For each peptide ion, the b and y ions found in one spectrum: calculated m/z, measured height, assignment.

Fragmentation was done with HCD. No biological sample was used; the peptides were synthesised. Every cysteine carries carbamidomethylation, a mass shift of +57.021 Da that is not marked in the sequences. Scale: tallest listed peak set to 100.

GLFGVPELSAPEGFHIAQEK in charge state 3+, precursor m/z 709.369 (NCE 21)
mz: 147.113; i: 1; label: y1
mz: 171.113; i: 2; label: b2
mz: 318.181; i: 3; label: b3
mz: 375.203; i: 11; label: b4
mz: 404.214; i: 1; label: y3
mz: 465.246; i: 1; label: y8++
mz: 474.271; i: 29; label: b5
mz: 571.324; i: 1; label: b6
mz: 578.293; i: 1; label: y10++
mz: 588.335; i: 1; label: y5
mz: 613.812; i: 1; label: y11++
mz: 657.328; i: 2; label: y12++
mz: 700.366; i: 1; label: b7
mz: 713.870; i: 2; label: y13++
mz: 725.394; i: 1; label: y6
mz: 778.391; i: 1; label: y14++
mz: 813.451; i: 1; label: b8
mz: 826.918; i: 100; label: y15++
mz: 876.452; i: 2; label: y16++
mz: 900.483; i: 1; label: b9
mz: 904.963; i: 7; label: y17++
mz: 929.484; i: 1; label: y8
mz: 978.497; i: 3; label: y18++
mz: 990.497; i: 1; label: b19++
mz: 1155.579; i: 3; label: y10
mz: 1226.616; i: 1; label: y11
mz: 1313.648; i: 1; label: y12

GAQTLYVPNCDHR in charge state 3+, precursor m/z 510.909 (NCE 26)
mz: 129.066; i: 15; label: b2
mz: 156.593; i: 1; label: y2++
mz: 175.119; i: 3; label: y1
mz: 257.124; i: 9; label: b3
mz: 294.121; i: 1; label: y4++
mz: 312.178; i: 18; label: y2
mz: 351.143; i: 2; label: y5++
mz: 358.172; i: 7; label: b4
mz: 399.669; i: 97; label: y6++
mz: 427.205; i: 2; label: y3
mz: 449.203; i: 25; label: y7++
mz: 471.256; i: 3; label: b5
mz: 530.735; i: 19; label: y8++
mz: 587.277; i: 7; label: y9++
mz: 634.320; i: 3; label: b6
mz: 637.801; i: 15; label: y10++
mz: 701.278; i: 9; label: y5
mz: 701.830; i: 3; label: y11++
mz: 798.331; i: 100; label: y6
mz: 897.400; i: 11; label: y7
mz: 1060.463; i: 10; label: y8
mz: 1173.547; i: 1; label: y9

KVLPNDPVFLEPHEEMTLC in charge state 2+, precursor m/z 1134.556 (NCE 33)
mz: 179.048; i: 35; label: y1
mz: 228.171; i: 16; label: b2
mz: 292.133; i: 26; label: y2
mz: 341.255; i: 98; label: b3
mz: 393.180; i: 10; label: y3
mz: 524.221; i: 3; label: y4
mz: 552.350; i: 5; label: b5
mz: 562.329; i: 3; label: b10++
mz: 626.850; i: 4; label: b11++
mz: 667.377; i: 90; label: b6
mz: 703.310; i: 2; label: y11++
mz: 743.906; i: 16; label: b13++
mz: 782.306; i: 4; label: y6
mz: 808.428; i: 24; label: b14++
mz: 863.499; i: 12; label: b8
mz: 872.949; i: 45; label: b15++
mz: 919.365; i: 17; label: y7
mz: 938.469; i: 13; label: b16++
mz: 964.432; i: 5; label: y16++
mz: 988.993; i: 8; label: b17++
mz: 1010.567; i: 12; label: b9
mz: 1016.418; i: 100; label: y8
mz: 1020.974; i: 3; label: y17++
mz: 1045.535; i: 2; label: b18++
mz: 1123.651; i: 15; label: b10
mz: 1145.460; i: 11; label: y9
mz: 1252.694; i: 44; label: b11
mz: 1258.544; i: 8; label: y10
mz: 1349.746; i: 2; label: b12
mz: 1405.613; i: 24; label: y11
mz: 1486.805; i: 6; label: b13
mz: 1504.681; i: 3; label: y12
mz: 1601.734; i: 38; label: y13
mz: 1615.848; i: 4; label: b14
mz: 1716.761; i: 4; label: y14
mz: 1830.804; i: 2; label: y15
mz: 1927.856; i: 18; label: y16

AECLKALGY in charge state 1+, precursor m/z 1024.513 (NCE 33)
mz: 201.087; i: 9; label: b2
mz: 239.103; i: 2; label: y2
mz: 361.118; i: 100; label: b3
mz: 474.202; i: 24; label: b4
mz: 551.319; i: 19; label: y5
mz: 602.297; i: 12; label: b5
mz: 664.403; i: 4; label: y6
mz: 673.334; i: 73; label: b6
mz: 786.418; i: 25; label: b7
mz: 824.433; i: 3; label: y7
mz: 843.439; i: 6; label: b8

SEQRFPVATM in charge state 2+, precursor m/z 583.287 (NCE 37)
mz: 150.058; i: 100; label: y1
mz: 217.082; i: 17; label: b2
mz: 251.106; i: 88; label: y2
mz: 322.143; i: 3; label: y3
mz: 324.659; i: 15; label: b5++
mz: 345.140; i: 4; label: b3
mz: 373.185; i: 34; label: b6++
mz: 422.719; i: 4; label: b7++
mz: 458.238; i: 6; label: b8++
mz: 501.242; i: 59; label: b4
mz: 508.762; i: 3; label: b9++
mz: 518.264; i: 5; label: y5
mz: 648.310; i: 70; label: b5
mz: 745.363; i: 9; label: b6
mz: 821.434; i: 7; label: y7
mz: 844.431; i: 74; label: b7
mz: 915.468; i: 82; label: b8
mz: 949.492; i: 15; label: y8
mz: 1016.516; i: 9; label: b9

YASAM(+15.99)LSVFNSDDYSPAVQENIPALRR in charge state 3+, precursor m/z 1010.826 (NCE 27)
mz: 175.119; i: 9; label: y1
mz: 235.108; i: 20; label: b2
mz: 306.701; i: 6; label: y5++
mz: 322.140; i: 12; label: b3
mz: 540.212; i: 8; label: b5
mz: 548.815; i: 10; label: y9++
mz: 653.296; i: 7; label: b6
mz: 682.394; i: 19; label: y12++
mz: 725.910; i: 11; label: y13++
mz: 807.442; i: 40; label: y14++
mz: 864.955; i: 19; label: y15++
mz: 965.984; i: 26; label: y17++
mz: 1023.006; i: 53; label: y18++
mz: 1096.540; i: 100; label: y19++
mz: 1146.074; i: 48; label: y20++
mz: 1189.590; i: 92; label: y21++
mz: 1246.132; i: 61; label: y22++
mz: 1319.650; i: 21; label: y23++
mz: 1398.685; i: 14; label: y25++

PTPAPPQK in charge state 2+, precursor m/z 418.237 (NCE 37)
mz: 147.113; i: 7; label: y1
mz: 199.108; i: 17; label: b2
mz: 235.142; i: 4; label: y4++
mz: 275.171; i: 4; label: y2
mz: 319.187; i: 8; label: y6++
mz: 367.198; i: 2; label: b4
mz: 372.224; i: 26; label: y3
mz: 469.277; i: 100; label: y4
mz: 540.314; i: 10; label: y5
mz: 637.367; i: 12; label: y6

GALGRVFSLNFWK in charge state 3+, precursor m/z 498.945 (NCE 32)
mz: 129.066; i: 24; label: b2
mz: 147.113; i: 28; label: y1
mz: 242.150; i: 3; label: b3
mz: 333.192; i: 33; label: y2
mz: 455.272; i: 5; label: b5
mz: 480.261; i: 16; label: y3
mz: 554.341; i: 3; label: b6
mz: 594.303; i: 21; label: y4
mz: 627.343; i: 82; label: y10++
mz: 683.885; i: 100; label: y11++
mz: 701.409; i: 5; label: b7
mz: 707.388; i: 10; label: y5
mz: 788.441; i: 5; label: b8
mz: 794.420; i: 14; label: y6

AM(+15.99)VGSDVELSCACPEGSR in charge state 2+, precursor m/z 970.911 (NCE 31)
mz: 175.119; i: 10; label: y1
mz: 219.080; i: 68; label: b2
mz: 318.148; i: 15; label: b3
mz: 319.172; i: 24; label: y3
mz: 375.170; i: 6; label: b4
mz: 545.268; i: 69; label: y5
mz: 676.297; i: 7; label: b7
mz: 705.298; i: 32; label: y6
mz: 776.336; i: 23; label: y7
mz: 805.340; i: 8; label: b8
mz: 936.366; i: 36; label: y8
mz: 1023.398; i: 100; label: y9
mz: 1136.482; i: 58; label: y10
mz: 1265.525; i: 76; label: y11
mz: 1364.593; i: 29; label: y12
mz: 1479.620; i: 18; label: y13
mz: 1566.652; i: 17; label: y14
mz: 1623.674; i: 38; label: y15
mz: 1722.742; i: 18; label: y16

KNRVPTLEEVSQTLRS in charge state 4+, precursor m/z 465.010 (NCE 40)
mz: 106.050; i: 9; label: y1
mz: 238.645; i: 1; label: y4++
mz: 249.661; i: 2; label: b4++
mz: 262.151; i: 20; label: y2
mz: 298.187; i: 1; label: b5++
mz: 302.674; i: 1; label: y5++
mz: 348.711; i: 9; label: b6++
mz: 375.235; i: 45; label: y3
mz: 399.246; i: 9; label: b3
mz: 405.253; i: 28; label: b7++
mz: 469.775; i: 54; label: b8++
mz: 476.283; i: 100; label: y4
mz: 498.315; i: 14; label: b4
mz: 534.296; i: 69; label: b9++
mz: 583.830; i: 6; label: b10++
mz: 595.367; i: 3; label: b5
mz: 604.341; i: 57; label: y5
mz: 691.373; i: 33; label: y6
mz: 691.375; i: 33; label: b12++
mz: 696.415; i: 7; label: b6
mz: 809.499; i: 8; label: b7
mz: 938.542; i: 14; label: b8
mz: 1067.584; i: 13; label: b9

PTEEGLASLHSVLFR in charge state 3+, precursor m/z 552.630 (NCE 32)
mz: 175.119; i: 51; label: y1
mz: 199.108; i: 46; label: b2
mz: 379.719; i: 21; label: y6++
mz: 435.271; i: 14; label: y3
mz: 479.777; i: 16; label: y8++
mz: 515.296; i: 44; label: y9++
mz: 534.340; i: 23; label: y4
mz: 600.348; i: 52; label: y11++
mz: 621.372; i: 100; label: y5
mz: 664.870; i: 36; label: y12++
mz: 729.391; i: 42; label: y13++
mz: 758.431; i: 67; label: y6
mz: 779.915; i: 62; label: y14++
mz: 871.515; i: 20; label: y7
mz: 958.547; i: 43; label: y8
mz: 1029.584; i: 48; label: y9

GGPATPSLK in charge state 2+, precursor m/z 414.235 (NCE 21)
mz: 115.050; i: 1; label: b2
mz: 147.113; i: 1; label: y1
mz: 212.103; i: 3; label: b3
mz: 260.197; i: 1; label: y2
mz: 283.140; i: 3; label: b4
mz: 347.229; i: 1; label: y3
mz: 357.213; i: 100; label: y7++
mz: 384.188; i: 2; label: b5
mz: 385.724; i: 3; label: y8++
mz: 444.282; i: 9; label: y4
mz: 481.241; i: 1; label: b6
mz: 545.329; i: 11; label: y5
mz: 616.366; i: 8; label: y6
mz: 681.357; i: 1; label: b8
mz: 713.419; i: 4; label: y7